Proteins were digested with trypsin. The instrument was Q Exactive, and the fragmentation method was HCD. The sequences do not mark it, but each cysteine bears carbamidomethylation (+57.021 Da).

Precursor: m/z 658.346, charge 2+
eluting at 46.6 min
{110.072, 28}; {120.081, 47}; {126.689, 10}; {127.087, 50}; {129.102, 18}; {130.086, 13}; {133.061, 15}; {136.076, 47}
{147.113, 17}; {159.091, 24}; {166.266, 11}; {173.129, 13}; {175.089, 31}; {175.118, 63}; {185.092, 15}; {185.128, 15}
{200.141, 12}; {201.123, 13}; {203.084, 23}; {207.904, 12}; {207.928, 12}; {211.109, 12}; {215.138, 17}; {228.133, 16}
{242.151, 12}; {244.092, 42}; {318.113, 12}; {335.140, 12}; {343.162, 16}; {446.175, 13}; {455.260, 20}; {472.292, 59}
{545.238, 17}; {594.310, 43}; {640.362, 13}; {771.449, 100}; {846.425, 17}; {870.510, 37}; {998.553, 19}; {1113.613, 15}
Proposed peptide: AMDQVIWPTVR (confidence 99%)
Modified residues: none
Elemental formula: C59H94N16O16S
Monoisotopic mass: 1314.6754 Da
Bonds covered: 6 of 10
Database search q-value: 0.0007
Precursor neutral mass: 1314.677 Da
Order not shown by the fragments: A1-M2, I6-W7, P8-V10
Identified fragments: 159.09 is immonium W, 173.13 is int(TV-28), 175.09 is a2, 175.12 is y1, 200.14 is int(QV-28), 201.12 is int(TV), 203.08 is b2, 228.13 is int(QV), 244.09 is int(DQ), 318.11 is b3, 343.16 is int(DQV), 446.18 is b4, 455.26 is y4-17, 472.29 is y4, 545.24 is b5, 640.36 is y5-18, 771.45 is y6, 870.51 is y7, 1113.61 is y9